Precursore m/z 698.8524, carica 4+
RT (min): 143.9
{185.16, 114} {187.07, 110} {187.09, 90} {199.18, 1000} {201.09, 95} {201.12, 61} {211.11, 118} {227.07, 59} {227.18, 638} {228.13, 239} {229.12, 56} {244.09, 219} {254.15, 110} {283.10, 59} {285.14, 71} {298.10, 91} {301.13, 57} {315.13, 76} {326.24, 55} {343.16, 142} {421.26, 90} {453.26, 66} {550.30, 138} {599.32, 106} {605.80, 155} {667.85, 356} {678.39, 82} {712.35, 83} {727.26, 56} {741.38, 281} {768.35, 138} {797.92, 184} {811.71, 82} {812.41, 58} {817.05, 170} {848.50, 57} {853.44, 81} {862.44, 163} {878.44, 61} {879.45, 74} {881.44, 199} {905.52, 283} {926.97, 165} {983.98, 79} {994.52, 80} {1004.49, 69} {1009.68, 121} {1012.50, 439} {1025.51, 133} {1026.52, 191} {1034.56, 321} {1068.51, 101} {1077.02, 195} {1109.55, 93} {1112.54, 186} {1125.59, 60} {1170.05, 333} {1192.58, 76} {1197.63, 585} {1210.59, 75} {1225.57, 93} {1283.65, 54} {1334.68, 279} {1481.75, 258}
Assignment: IIVQDAEGNEEIFHYEGGLKEFVR
ID confidence: 99%
PTMs: none
Theoretical neutral mass: 2791.3817 Da
Species: Chlorobaculum tepidum
Measured neutral mass: 2791.380 Da
Residues the ladder does not order: G18-L19, F22-R24
Peak annotations:
m/z 187.07: int DA
m/z 199.18: a2
m/z 201.09: int AE
m/z 227.18: b2
m/z 228.13: int VQ
m/z 244.09: int QD
m/z 285.14: int FH
m/z 301.13: int HY
m/z 315.13: int QDA
m/z 326.24: b3
m/z 343.16: int VQD
m/z 421.26: y3
m/z 453.26: y8++
m/z 550.30: y4
m/z 599.32: y10++
m/z 667.85: y11++
m/z 678.39: y5
m/z 741.38: y12++
m/z 797.92: y13++
m/z 848.50: y7
m/z 853.44: y14-H2O++
m/z 862.44: y14++
m/z 905.52: y8
m/z 926.97: y15++
m/z 983.98: y16++
m/z 1012.50: y17++
m/z 1034.56: y9
m/z 1068.51: y18-NH3++
m/z 1077.02: y18++
m/z 1112.54: y19++
m/z 1170.05: y20++
m/z 1197.63: y10
m/z 1225.57: y21-NH3++
m/z 1334.68: y11
m/z 1481.75: y12

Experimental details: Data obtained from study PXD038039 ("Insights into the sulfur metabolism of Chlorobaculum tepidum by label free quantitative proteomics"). The sample under study is from Chlorobaculum tepidum TLS. Sample conditions: material: whole cell lysate; time: 20 hours post incubation. Digest: trypsin. Fragmentation used: HCD.